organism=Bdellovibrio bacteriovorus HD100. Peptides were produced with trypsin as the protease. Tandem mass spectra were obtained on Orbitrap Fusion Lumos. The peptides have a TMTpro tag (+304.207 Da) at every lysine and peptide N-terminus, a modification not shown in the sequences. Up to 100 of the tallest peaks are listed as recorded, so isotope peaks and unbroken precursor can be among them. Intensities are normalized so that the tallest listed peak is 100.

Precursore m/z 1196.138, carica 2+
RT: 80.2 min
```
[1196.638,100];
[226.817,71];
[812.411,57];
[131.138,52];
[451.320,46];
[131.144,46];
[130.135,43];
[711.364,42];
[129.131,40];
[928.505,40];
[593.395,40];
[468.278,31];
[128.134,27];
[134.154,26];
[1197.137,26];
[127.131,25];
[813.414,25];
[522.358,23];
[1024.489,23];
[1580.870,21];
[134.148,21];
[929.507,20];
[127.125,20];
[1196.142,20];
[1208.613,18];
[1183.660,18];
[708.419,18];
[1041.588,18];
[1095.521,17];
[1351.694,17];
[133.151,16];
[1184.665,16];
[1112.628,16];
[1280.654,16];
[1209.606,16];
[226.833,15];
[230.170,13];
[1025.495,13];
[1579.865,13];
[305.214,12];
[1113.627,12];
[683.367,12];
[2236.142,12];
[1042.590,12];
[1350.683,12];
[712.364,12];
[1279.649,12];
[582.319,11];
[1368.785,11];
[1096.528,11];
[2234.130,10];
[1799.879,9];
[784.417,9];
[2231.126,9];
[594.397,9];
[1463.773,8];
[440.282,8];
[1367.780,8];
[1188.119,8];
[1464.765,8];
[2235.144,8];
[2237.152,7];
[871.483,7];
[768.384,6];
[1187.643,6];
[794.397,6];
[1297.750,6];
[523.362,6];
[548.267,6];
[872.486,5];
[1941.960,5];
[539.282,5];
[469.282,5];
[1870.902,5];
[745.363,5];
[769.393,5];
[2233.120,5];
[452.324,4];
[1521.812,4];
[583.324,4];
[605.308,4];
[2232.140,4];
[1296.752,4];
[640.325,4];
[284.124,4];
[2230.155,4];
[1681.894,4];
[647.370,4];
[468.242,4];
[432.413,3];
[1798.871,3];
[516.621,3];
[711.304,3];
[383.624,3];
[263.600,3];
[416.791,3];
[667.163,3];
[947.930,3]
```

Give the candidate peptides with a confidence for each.
YNETPDALAALGYDAAK
Reliability: 0.99
Not ruled out: n/a

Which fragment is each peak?
812.411: b4 | 131.138: reporter | 451.320: y1 | 131.144: reporter | 130.135: reporter | 711.364: b3 | 129.131: reporter | 928.505: y6 | 593.395: y3 | 468.278: b1 | 128.134: reporter | 134.154: reporter | 127.131: reporter | 813.414: b4 13C | 522.358: y2 | 1024.489: b6 | 1580.870: y13 13C | 134.148: reporter | 929.507: y6 13C | 127.125: reporter | 1196.142: precursor²⁺ | 1208.613: b8 | 1183.660: y9 | 708.419: y4 | 1041.588: y7 | 1095.521: b7 | 1351.694: b10 13C | 133.151: reporter | 1184.665: y9 13C | 1112.628: y8 | 1280.654: b9 13C | 1025.495: b6 13C | 1579.865: y13 | 305.214: intact tag | 1113.627: y8 13C | 683.367: a3 | 1042.590: y7 13C | 1350.683: b10 | 712.364: b3 13C | 1279.649: b9 | 582.319: b2 | 1368.785: y11 13C | 1096.528: b7 13C | 784.417: a4 | 594.397: y3 13C | 1463.773: b11 | 440.282: a1 | 1367.780: y11 | 1464.765: b11 13C | 871.483: y5 | 794.397: b4-H2O | 523.362: y2 13C | 872.486: y5 13C | 539.282: internal-PDALAA | 469.282: b1 13C | 452.324: y1 13C | 583.324: b2 13C | 1296.752: y10 | 284.124: internal-PDA | 468.242: internal-PDALA | 1798.871: b14